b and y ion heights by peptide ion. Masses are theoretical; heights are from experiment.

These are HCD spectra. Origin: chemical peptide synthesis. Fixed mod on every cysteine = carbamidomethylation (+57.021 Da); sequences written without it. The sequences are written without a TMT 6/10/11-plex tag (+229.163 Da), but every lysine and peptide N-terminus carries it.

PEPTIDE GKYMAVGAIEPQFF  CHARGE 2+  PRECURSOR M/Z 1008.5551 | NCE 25
- 166.086 2 [y1]
- 313.155 6 [y2]
- 441.213 3 [y3]
- 538.266 100 [y4]
- 583.344 4 [b7++]
- 618.862 16 [b8++]
- 644.450 2 [b2]
- 667.309 10 [y5]
- 675.404 21 [b9++]
- 739.926 84 [b10++]
- 788.452 10 [b11++]
- 807.513 2 [b3]
- 852.481 45 [b12++]
- 908.451 4 [y8]
- 926.016 32 [b13++]
- 938.553 4 [b4]
- 1108.659 11 [b6]
- 1165.680 3 [b7]
- 1236.718 8 [b8]
- 1349.802 16 [b9]
- 1478.844 46 [b10]

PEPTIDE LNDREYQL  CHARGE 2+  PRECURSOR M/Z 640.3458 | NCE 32
- 260.160 12 [y2]
- 343.254 25 [b1]
- 364.716 25 [b4++]
- 429.238 38 [b5++]
- 457.297 12 [b2]
- 510.769 25 [b6++]
- 572.324 88 [b3]
- 574.799 100 [b7++]
- 708.367 62 [y5]
- 937.437 25 [y7]

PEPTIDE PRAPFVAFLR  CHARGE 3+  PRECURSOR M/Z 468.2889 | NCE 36
- 175.119 100 [y1]
- 242.166 59 [b2++]
- 277.684 8 [b3++]
- 288.203 9 [y2]
- 326.211 9 [b4++]
- 399.745 21 [b5++]
- 435.271 42 [y3]
- 449.279 35 [b6++]
- 483.324 4 [b2]
- 484.798 75 [b7++]
- 506.309 66 [y4]
- 558.332 24 [b8++]
- 605.377 46 [y5]
- 614.874 11 [b9++]
- 752.445 21 [y6]
- 798.482 11 [b5]
- 849.498 31 [y7]
- 897.551 5 [b6]
- 920.535 14 [y8]
- 968.588 21 [b7]
- 1115.656 5 [b8]

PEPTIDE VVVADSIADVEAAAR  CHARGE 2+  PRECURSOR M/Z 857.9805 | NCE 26
- 175.119 21 [y1]
- 246.156 3 [y2]
- 317.193 4 [y3]
- 329.239 94 [b1]
- 388.230 41 [y4]
- 428.307 77 [b2]
- 517.273 5 [y5]
- 527.375 59 [b3]
- 598.413 30 [b4]
- 616.341 87 [y6]
- 713.440 100 [b5]
- 731.368 10 [y7]
- 800.472 11 [b6]
- 802.405 22 [y8]
- 913.556 12 [b7]
- 915.489 7 [y9]
- 984.593 8 [b8]
- 1002.521 69 [y10]
- 1099.620 43 [b9]
- 1117.548 16 [y11]
- 1188.585 31 [y12]
- 1198.688 4 [b10]
- 1287.654 27 [y13]
- 1327.731 9 [b11]
- 1386.722 33 [y14]
- 1469.805 3 [b13]

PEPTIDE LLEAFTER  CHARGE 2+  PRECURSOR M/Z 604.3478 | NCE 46
- 175.119 100 [y1]
- 304.162 10 [y2]
- 343.254 56 [b1]
- 405.209 7 [y3]
- 456.338 36 [b2]
- 552.278 6 [y4]
- 585.381 99 [b3]
- 623.315 27 [y5]
- 656.418 59 [b4]
- 752.357 7 [y6]
- 803.486 10 [b5]
- 865.441 12 [y7]
- 904.534 2 [b6]

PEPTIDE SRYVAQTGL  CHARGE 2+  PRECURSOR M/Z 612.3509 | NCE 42
- 132.102 58 [y1]
- 189.123 87 [y2]
- 290.171 24 [y3]
- 317.202 8 [b1]
- 368.221 31 [b4++]
- 403.740 48 [b5++]
- 418.230 2 [y4]
- 467.769 100 [b6++]
- 473.303 19 [b2]
- 518.293 21 [b7++]
- 546.804 24 [b8++]
- 636.367 7 [b3]
- 735.435 13 [b4]
- 806.472 30 [b5]
- 934.531 16 [b6]
- 1035.578 2 [b7]
- 1092.600 2 [b8]

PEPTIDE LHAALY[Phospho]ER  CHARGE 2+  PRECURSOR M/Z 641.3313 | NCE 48
- 175.119 100 [y1]
- 304.162 7 [y2]
- 311.697 27 [b4++]
- 343.254 61 [b1]
- 480.313 53 [b2]
- 547.191 7 [y3]
- 551.350 34 [b3]
- 622.387 32 [b4]
- 660.275 9 [y4]
- 731.312 25 [y5]
- 735.471 8 [b5]
- 802.349 30 [y6]
- 939.408 10 [y7]

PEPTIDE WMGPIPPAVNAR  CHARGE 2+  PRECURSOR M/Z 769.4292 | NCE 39
- 175.119 58 [y1]
- 246.156 9 [y2]
- 360.199 8 [y3]
- 416.250 100 [b1]
- 459.267 6 [y4]
- 547.290 59 [b2]
- 604.311 47 [b3]
- 627.357 13 [y6]
- 701.364 15 [b4]
- 724.410 97 [y7]
- 814.448 88 [b5]
- 934.547 42 [y9]
- 991.568 79 [y10]
- 1122.609 73 [y11]
- 1363.739 9 [b11]

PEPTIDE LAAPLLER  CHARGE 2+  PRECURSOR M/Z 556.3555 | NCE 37
- 175.119 100 [y1]
- 304.162 6 [y2]
- 343.254 36 [b1]
- 414.291 41 [b2]
- 417.246 4 [y3]
- 485.328 100 [b3]
- 530.330 2 [y4]
- 582.381 11 [b4]
- 627.382 25 [y5]
- 695.465 79 [b5]
- 698.420 19 [y6]
- 769.457 56 [y7]
- 808.549 23 [b6]
- 937.592 21 [b7]

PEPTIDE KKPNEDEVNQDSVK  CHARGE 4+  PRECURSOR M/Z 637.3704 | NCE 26
- 376.276 56 [y1]
- 403.234 7 [y5++]
- 428.946 3 [b5+++]
- 460.256 10 [y6++]
- 467.289 22 [b6+++]
- 475.344 27 [y2]
- 510.303 12 [b7+++]
- 543.326 20 [b8+++]
- 562.376 47 [y3]
- 581.340 37 [b9+++]
- 624.026 61 [b10+++]
- 662.368 100 [b11+++]
- 677.403 41 [y4]
- 691.379 37 [b12+++]
- 700.429 3 [b6++]
- 724.402 10 [b13+++]
- 764.951 12 [b7++]
- 805.462 8 [y5]
- 814.485 34 [b8++]
- 871.506 27 [b9++]
- 919.505 7 [y6]
- 935.536 5 [b10++]

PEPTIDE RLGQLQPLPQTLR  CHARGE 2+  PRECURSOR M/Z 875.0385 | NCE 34
- 175.119 100 [y1]
- 288.203 14 [y2]
- 386.271 36 [b1]
- 389.251 8 [y3]
- 463.293 17 [b6++]
- 511.819 20 [b7++]
- 568.361 34 [b8++]
- 614.362 29 [y5]
- 680.917 25 [b10++]
- 684.435 11 [b4]
- 731.441 20 [b11++]
- 787.983 27 [b12++]
- 824.499 33 [y7]
- 925.578 35 [b6]
- 952.557 13 [y8]
- 1135.715 33 [b8]
- 1250.722 13 [y11]
- 1363.806 14 [y12]
- 1574.958 12 [b12]